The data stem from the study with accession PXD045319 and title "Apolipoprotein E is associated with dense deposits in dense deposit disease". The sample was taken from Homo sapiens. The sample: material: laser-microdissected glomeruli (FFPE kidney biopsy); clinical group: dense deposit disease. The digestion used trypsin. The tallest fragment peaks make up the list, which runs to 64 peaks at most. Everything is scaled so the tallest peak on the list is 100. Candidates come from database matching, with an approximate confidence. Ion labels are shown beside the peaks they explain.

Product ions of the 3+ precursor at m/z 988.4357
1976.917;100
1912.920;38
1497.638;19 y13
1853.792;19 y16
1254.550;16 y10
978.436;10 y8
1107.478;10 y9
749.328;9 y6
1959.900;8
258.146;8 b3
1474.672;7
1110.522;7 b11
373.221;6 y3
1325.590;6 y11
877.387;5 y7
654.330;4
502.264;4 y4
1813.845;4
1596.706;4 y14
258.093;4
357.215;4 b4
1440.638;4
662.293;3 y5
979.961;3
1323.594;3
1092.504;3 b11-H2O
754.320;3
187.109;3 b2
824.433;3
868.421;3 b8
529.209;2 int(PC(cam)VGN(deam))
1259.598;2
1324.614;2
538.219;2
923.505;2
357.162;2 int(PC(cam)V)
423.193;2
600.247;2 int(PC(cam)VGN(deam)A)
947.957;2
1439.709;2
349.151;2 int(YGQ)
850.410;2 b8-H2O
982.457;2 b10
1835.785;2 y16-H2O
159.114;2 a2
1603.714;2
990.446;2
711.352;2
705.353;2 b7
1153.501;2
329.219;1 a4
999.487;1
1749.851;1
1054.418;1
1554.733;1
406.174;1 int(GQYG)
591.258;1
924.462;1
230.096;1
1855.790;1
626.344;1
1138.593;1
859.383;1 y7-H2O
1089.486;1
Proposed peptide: SVAVYGQYGGQPC(cam)VGN(deam)AFETQSC(cam)EPTR
Estimated confidence: 0.95
Close rivals: n/a
PTMs: carbamidomethylation on C13, deamidation on N16 and carbamidomethylation on C23
Calculated monoisotopic mass: 2962.2862 Da
Matched intensity: 42%
Bond coverage: 18 of 26
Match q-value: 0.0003
Protein's organism: Homo sapiens
Residues whose order the peaks leave open: S1-V2, Y5-Q7, P12-C13, G15-N16, P25-R27